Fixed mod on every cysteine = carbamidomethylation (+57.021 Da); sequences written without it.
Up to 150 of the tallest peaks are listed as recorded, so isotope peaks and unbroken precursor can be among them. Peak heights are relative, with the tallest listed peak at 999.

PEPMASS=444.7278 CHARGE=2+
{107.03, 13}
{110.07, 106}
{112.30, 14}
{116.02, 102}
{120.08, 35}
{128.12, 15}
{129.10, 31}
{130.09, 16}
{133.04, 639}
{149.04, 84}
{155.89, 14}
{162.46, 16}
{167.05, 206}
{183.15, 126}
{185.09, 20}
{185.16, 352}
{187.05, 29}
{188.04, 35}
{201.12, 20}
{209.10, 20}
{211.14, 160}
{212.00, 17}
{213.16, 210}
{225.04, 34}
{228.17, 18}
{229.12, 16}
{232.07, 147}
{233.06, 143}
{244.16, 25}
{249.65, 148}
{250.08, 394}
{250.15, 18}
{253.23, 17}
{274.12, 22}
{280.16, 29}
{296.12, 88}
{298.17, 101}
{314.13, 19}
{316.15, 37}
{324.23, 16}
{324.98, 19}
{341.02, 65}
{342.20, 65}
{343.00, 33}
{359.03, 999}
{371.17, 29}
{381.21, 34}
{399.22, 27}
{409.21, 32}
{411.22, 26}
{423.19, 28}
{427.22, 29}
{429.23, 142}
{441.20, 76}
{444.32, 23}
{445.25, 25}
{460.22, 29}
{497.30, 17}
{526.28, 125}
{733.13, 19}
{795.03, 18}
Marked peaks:
imm. C(cam): 133.04
a2: 185.16
b2: 213.16
y2-H2O: 232.07
y2: 250.08
internal SPL-H2O: 280.16
internal ESP-H2O: 296.12
internal SPL: 298.17
internal ESP: 314.13
internal VES: 316.15
b3: 342.20
internal PLC: 371.17
b4-H2O: 411.22
internal ESPL: 427.22
b4: 429.23
y4: 460.22
b5: 526.28
Peptide matches:
1. IVESPLCA - almost certain, 99%
Monoisotopic mass: 887.4423 Da; Precursor error: -1.4 ppm; Bond coverage: 5 of 7; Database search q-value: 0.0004; Observed mass: 887.441 Da; Order not shown by the fragments: I1-V2, C7-A8

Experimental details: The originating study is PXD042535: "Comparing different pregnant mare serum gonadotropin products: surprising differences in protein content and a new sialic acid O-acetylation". Organism: Equus caballus. The study compares the protein composition and the site-specific N-glycosylation of four commercial pregnant mare serum gonadotropin (equine chorionic gonadotropin) products by proteomics. Each product is one run, analysed for protein identification and glycopeptides. Conditions of this sample: material: pregnant mare serum gonadotropin product; product: company D. The protease here was trypsin. Mass spectrometer used: Q Exactive.